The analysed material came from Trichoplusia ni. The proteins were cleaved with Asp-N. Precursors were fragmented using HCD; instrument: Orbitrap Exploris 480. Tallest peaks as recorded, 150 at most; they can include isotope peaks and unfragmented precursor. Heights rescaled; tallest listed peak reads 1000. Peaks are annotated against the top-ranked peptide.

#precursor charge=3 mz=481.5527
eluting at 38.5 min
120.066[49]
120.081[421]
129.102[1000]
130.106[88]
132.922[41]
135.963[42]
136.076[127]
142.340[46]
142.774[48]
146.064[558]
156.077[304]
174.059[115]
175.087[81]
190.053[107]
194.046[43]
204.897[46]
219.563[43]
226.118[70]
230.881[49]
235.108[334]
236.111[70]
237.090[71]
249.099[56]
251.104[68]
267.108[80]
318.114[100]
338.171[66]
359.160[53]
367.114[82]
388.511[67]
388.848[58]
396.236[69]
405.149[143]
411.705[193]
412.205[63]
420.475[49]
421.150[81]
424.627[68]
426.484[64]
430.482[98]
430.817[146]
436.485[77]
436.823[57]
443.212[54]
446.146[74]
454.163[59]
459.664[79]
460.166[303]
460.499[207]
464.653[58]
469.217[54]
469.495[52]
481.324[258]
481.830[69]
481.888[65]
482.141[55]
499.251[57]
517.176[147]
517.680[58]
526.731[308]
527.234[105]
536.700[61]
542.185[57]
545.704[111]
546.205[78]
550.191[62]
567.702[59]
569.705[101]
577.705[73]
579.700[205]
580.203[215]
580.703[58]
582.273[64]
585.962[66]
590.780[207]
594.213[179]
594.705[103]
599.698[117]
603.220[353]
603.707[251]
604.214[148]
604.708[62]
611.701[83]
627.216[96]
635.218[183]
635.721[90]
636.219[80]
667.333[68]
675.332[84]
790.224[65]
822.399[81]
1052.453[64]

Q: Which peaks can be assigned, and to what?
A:
- immonium F, 120.081
- a2, 235.108
- y8^2, 526.731
- y1, 156.077
- y9^2, 590.780
- y6^2, 411.705
- y8^2 isotope, 527.234
- y5, 675.332
- y6, 822.399
- y2-18, 267.108
- a2 isotope, 236.111
- y5^2, 338.171
- y9-17^2, 582.273
- y8, 1052.453
- y6^2 isotope, 412.205
- y7^2, 469.217
- y10^3, 443.212

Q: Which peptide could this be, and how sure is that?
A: DFKDDFPRHEH
Match probability: 99%
Runners-up: nothing close